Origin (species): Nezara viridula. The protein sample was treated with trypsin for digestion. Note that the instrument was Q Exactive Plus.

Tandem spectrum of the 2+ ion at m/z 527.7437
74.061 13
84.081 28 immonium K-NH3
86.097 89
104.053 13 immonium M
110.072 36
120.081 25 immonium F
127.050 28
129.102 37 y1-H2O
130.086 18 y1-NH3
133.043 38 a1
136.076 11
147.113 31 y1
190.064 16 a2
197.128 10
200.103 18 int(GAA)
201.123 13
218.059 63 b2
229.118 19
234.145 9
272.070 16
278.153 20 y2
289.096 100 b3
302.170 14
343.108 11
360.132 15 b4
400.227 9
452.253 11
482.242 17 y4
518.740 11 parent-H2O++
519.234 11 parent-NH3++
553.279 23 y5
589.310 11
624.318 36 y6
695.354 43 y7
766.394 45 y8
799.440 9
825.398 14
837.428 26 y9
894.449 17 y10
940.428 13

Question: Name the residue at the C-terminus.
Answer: Lysine, i.e. K.

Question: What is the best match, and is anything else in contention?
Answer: C[+57.0215]GAAAAAGFMK
How sure: 0.99

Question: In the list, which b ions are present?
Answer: b2, b3 and b4.

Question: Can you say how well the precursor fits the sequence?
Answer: Theory gives m/z 527.7441; the error is then -0.7 ppm.

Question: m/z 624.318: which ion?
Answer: m/z 624.318 = y6; the last 6 residues (AAGFMK), charge 1+.

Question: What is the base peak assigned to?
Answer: m/z 289.096 is assigned as b3, that is, the first 3 residues (CGA), charge 1+.